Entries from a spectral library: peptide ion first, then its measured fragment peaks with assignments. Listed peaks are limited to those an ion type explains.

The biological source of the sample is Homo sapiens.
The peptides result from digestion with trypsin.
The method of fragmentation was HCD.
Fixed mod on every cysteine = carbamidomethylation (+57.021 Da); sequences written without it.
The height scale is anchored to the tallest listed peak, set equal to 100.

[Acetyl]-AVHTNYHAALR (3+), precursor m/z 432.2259
> 110.071 71 (immonium H)
> 136.075 11 (immonium Y)
> 175.118 18 (y1)
> 237.134 11 (internal VH)
> 284.171 22 (y5²⁺)
> 350.181 11 (b3)
> 359.239 24 (y3)
> 361.519 100 (y9³⁺)
> 365.703 4 (y6²⁺)
> 394.543 38 (y10³⁺)
> 422.725 6 (y7²⁺)
> 426.221 62 (parent-H2O³⁺)
> 430.276 79 (y4)
> 468.718 5 (b8²⁺)
> 469.221 6 (b8²⁺ M+1)
> 473.246 49 (y8²⁺)
> 504.237 5 (b9²⁺)
> 532.770 44 (y9-H2O²⁺)
> 541.777 74 (y9²⁺)
> 565.268 12 (b5)
> 567.334 15 (y5)
> 591.311 6 (y10²⁺)
> 728.330 27 (b6)
How sure: confident

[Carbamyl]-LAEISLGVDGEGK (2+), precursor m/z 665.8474
> 129.102 100 (a1)
> 130.086 22 (y1-NH3)
> 147.113 58 (y1)
> 157.097 91 (b1)
> 187.071 14 (internal GE)
> 201.087 51 (internal AE)
> 201.123 22 (internal IS)
> 204.135 36 (y2)
> 228.134 83 (b2)
> 243.133 17 (internal EI)
> 258.145 27 (internal SLG)
> 314.171 25 (internal AEI)
> 357.175 56 (b3)
> 390.200 28 (y4)
> 505.225 41 (y5)
> 661.313 74 (y7)
> 774.396 14 (y8)
> 861.427 64 (y9)
How sure: confident

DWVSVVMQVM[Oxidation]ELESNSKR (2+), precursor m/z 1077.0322
> 159.093 9 (immonium W)
> 175.120 14 (y1)
> 187.109 8 (internal VS)
> 260.109 4 (internal MQ)
> 274.121 31 (a2)
> 284.105 11 (b2-H2O)
> 302.116 100 (b2)
> 359.178 6 (internal VMQ)
> 385.248 4 (internal VSVV)
> 390.249 8 (y3)
> 401.184 39 (b3)
> 470.207 75 (b4-H2O)
> 488.218 24 (b4)
> 504.294 6 (y4)
> 559.293 5 (a5)
> 569.277 65 (b5-H2O)
> 587.287 20 (b5)
> 591.326 28 (y5)
> 668.346 12 (b6-H2O)
> 686.357 20 (b6)
> 702.358 5 (y6-H2O)
> 720.369 20 (y6)
> 734.354 9 (y12²⁺)
> 751.890 4 (y13-CH4SO²⁺)
> 783.891 7 (y13²⁺)
> 799.389 3 (b7-H2O)
> 817.399 6 (b7)
> 833.451 21 (y7)
> 844.939 6 (y15-CH4SO²⁺)
> 876.942 12 (y15²⁺)
> 926.478 6 (y16²⁺)
> 945.466 5 (b8)
> 962.499 18 (y8)
> 1019.513 4 (y17²⁺)
> 1045.035 20 (parent-CH4SO²⁺)
> 1045.534 48 (y9-CH4SO)
> 1068.522 6 (parent-NH3²⁺)
> 1109.535 25 (y9)
> 1144.605 21 (y10-CH4SO)
> 1208.605 23 (y10)
> 1272.665 18 (y11-CH4SO)
> 1336.665 24 (y11)
> 1403.708 28 (y12-CH4SO)
> 1450.688 3 (y12-NH3)
> 1467.705 35 (y12)
> 1502.777 22 (y13-CH4SO)
> 1566.778 24 (y13)
> 1665.853 4 (y14)
> 1688.879 7 (y15-CH4SO)
> 1752.880 8 (y15)
How sure: confident

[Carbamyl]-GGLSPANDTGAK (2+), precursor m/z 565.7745
> 101.035 6 (b1)
> 129.102 8 (y1-H2O)
> 130.086 4 (y1-NH3)
> 143.118 12 (internal GL-CO)
> 147.113 10 (y1)
> 157.097 5 (internal SP-CO)
> 158.056 8 (b2)
> 171.113 11 (internal GL)
> 185.092 16 (internal SP)
> 201.123 10 (y2-NH3)
> 243.145 35 (a3)
> 256.129 18 (internal SPA)
> 258.145 8 (y3-NH3)
> 271.140 50 (b3)
> 340.162 8 (b4-H2O)
> 358.172 20 (b4)
> 376.218 7 (y4)
> 387.193 41 (y8²⁺)
> 398.167 4 (internal PAND)
> 430.709 16 (y9²⁺)
> 556.773 8 (parent-H2O²⁺)
> 605.287 7 (y6)
> 676.326 8 (y7)
> 773.378 100 (y8)
> 860.410 57 (y9)
How sure: confident